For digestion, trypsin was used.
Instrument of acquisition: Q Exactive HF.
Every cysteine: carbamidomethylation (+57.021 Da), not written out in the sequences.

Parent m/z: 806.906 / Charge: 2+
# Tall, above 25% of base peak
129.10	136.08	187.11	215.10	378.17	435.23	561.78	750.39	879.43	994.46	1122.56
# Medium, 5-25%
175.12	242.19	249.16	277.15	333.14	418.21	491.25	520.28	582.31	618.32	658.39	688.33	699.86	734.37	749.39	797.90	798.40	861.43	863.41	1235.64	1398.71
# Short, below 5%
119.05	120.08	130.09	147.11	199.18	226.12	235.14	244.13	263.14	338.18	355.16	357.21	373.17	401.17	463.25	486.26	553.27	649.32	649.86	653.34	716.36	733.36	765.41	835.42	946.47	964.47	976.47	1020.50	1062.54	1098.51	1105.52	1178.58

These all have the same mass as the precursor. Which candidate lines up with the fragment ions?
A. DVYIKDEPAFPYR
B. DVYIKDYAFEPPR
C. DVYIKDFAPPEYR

Answer: A
b and y ions that find a matching peak: 21 for A, 14 for B and 15 for C.

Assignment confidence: 99%
Explained peaks: imm. F 120.08; imm. Y 136.08; y1 175.12; a2 187.11; b2 215.10; internal-VY-28 235.14; internal-IK 242.19; internal-KD 244.13; internal-YI-28 249.16; internal-VY 263.14; internal-YI 277.15; y2 338.18; internal-KDE-18 355.16; internal-IKD 357.21; internal-KDE 373.17; b3 378.17; y3-17 418.21; y3 435.23; a4 463.25; internal-IKDE 486.26; b4 491.25; internal-YIKD 520.28; y9-17(2+) 553.27; y9(2+) 561.78; y4 582.31; y10(2+) 618.32; y5 653.34; y11(2+) 699.86; b6-18 716.36; y6-17 733.36; b6 734.37; y12(2+) 749.39; y6 750.39; p-18(2+) 797.90; p-18(2+)+i 798.40; a7 835.42; y7-18 861.43; b7 863.41; y7 879.43; y8 994.46; y9-17 1105.52; y9 1122.56; b10 1178.58; y10 1235.64; y11 1398.71